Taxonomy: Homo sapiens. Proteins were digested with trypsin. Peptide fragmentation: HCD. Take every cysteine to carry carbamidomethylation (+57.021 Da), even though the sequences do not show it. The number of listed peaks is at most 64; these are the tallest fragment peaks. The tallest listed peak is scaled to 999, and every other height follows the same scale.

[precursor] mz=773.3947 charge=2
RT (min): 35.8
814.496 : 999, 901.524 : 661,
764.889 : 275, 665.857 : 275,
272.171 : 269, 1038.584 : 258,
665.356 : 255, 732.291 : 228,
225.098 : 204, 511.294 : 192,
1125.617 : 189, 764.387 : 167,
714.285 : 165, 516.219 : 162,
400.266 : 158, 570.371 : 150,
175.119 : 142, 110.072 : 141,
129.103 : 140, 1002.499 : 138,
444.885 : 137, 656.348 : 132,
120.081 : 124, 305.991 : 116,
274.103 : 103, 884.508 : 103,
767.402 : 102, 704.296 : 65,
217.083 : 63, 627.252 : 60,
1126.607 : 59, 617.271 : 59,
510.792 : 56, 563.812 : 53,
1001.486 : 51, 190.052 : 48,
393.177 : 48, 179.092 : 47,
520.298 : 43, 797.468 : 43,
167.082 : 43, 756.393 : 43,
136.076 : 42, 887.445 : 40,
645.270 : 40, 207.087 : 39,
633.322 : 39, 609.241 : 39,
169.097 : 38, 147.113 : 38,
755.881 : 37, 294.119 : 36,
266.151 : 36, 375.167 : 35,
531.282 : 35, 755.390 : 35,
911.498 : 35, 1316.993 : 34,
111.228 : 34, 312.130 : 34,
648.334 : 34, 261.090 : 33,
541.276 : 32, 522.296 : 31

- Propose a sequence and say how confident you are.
  TDGFSHSPFGLKPR 99%

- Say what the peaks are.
  H immonium	110.072
F immonium	120.081
y1	175.119
int. SH-H2O	207.087
b2	217.083
int. SH	225.098
y2	272.171
b3	274.103
int. SHS-H2O	294.119
int. SHS	312.130
y3	400.266
y9-H2O++	510.792
y5	570.371
b6-H2O	627.252
y12-H2O++	656.348
y12++	665.356
y12++ isotope	665.857
a7	704.296
b7-H2O	714.285
b7	732.291
p-H2O++	764.387
p-H2O++ isotope	764.889
y7-NH3	797.468
y7	814.496
y8	901.524
y9	1038.584
y10	1125.617

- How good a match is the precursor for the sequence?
  Calc. m/z 773.3941, error +0.8 ppm.

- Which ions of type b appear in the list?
  b2, b3 and b7.

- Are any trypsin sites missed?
  None.